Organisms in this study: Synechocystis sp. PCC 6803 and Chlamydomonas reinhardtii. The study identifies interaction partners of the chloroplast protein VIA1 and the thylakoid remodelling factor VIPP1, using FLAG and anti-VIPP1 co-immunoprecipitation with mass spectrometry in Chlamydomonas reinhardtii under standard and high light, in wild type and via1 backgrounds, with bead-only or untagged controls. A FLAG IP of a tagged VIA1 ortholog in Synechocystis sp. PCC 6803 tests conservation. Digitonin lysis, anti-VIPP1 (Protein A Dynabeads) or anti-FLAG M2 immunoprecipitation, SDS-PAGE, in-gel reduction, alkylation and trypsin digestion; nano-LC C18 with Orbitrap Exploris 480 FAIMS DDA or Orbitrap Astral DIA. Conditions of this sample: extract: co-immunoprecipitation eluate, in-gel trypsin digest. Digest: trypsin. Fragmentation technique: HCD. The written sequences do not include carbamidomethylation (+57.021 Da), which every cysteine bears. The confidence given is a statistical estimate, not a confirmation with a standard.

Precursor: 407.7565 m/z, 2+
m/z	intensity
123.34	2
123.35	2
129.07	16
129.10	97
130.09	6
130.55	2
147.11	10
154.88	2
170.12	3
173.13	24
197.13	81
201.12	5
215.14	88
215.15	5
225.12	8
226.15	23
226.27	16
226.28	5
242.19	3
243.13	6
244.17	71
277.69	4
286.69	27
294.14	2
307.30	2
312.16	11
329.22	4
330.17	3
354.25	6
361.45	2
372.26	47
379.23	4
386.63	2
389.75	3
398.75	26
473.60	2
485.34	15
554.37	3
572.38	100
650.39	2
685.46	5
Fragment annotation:
y1	147.11
y2	244.17
y3	372.26
y4	485.34
y5	572.38
y5 2+	286.69
y6	685.46
b2	243.13
b3	330.17
y1-H2O	129.10
y1-NH3	130.09
y2-H2O	226.15
y3-H2O	354.25
y5-H2O	554.37
y5-H2O 2+	277.69
b2-H2O	225.12
b3-H2O	312.16
b6-H2O	650.39
a2	215.14
prec-H2O 2+	398.75
internal IS-CO	173.13
internal IS	201.12
internal IK	242.19
internal SIK	329.22
Candidate sequences:
* EISIKPK 0.99
Mods: none
Mass error: +3.0 ppm
Share of listed intensity explained: 80%
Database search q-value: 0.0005
Species: Chlamydomonas reinhardtii
Residues whose order the peaks leave open: none